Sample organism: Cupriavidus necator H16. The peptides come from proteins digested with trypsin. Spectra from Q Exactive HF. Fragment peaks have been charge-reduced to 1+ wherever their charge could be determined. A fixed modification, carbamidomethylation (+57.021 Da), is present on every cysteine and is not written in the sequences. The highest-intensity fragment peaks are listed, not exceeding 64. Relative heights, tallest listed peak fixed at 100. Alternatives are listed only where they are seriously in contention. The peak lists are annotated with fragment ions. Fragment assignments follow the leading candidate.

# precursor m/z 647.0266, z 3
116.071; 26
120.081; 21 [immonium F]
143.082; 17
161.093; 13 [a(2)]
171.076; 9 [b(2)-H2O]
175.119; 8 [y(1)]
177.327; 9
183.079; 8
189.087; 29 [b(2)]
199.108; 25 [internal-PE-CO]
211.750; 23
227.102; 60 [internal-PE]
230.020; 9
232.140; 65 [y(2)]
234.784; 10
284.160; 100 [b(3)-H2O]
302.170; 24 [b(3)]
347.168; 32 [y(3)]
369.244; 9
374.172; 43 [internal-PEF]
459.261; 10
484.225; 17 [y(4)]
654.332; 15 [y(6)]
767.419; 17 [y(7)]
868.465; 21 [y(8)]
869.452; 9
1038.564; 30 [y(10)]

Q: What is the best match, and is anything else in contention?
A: STILPEFIGLTIAVHN(+0.98)GR
Estimated probability: 0.99

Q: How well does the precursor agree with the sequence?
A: The error is +0.3 ppm relative to the theoretical m/z of 647.0264.

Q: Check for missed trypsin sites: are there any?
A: Zero missed sites.